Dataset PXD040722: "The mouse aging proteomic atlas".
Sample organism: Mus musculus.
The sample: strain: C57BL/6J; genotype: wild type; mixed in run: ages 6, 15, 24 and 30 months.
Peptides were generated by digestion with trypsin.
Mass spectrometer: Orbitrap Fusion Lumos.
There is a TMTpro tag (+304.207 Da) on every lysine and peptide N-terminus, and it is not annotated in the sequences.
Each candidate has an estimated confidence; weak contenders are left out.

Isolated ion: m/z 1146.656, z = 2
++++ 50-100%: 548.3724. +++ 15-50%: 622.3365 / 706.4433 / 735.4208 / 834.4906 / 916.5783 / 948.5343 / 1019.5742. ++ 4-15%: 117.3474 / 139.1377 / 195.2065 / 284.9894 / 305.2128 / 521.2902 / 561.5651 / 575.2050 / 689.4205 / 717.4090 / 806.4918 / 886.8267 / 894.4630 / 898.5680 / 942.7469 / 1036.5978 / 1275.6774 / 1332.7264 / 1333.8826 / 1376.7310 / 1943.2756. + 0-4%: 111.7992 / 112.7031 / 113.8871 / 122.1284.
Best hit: SETLVNAQQTPLGTPK
How sure: near certain, 99%
Mods: only the fixed ones | Intensity explained: 79% | Protein's organism: Mus musculus | Measured neutral mass: 2291.297 Da
Assigned peaks: y(2) (548.3724) | y(4) (706.4433) | y(6) (916.5783) | b(2) (521.2902) | b(3) (622.3365) | b(4) (735.4208) | b(5) (834.4906) | b(6) (948.5343) | b(7) (1019.5742) | b(9) (1275.6774) | b(10) (1376.7310) | y(4)-NH3 (689.4205) | y(6)-H2O (898.5680) | b(4)-H2O (717.4090) | a(5) (806.4918) | tag ion (305.2128)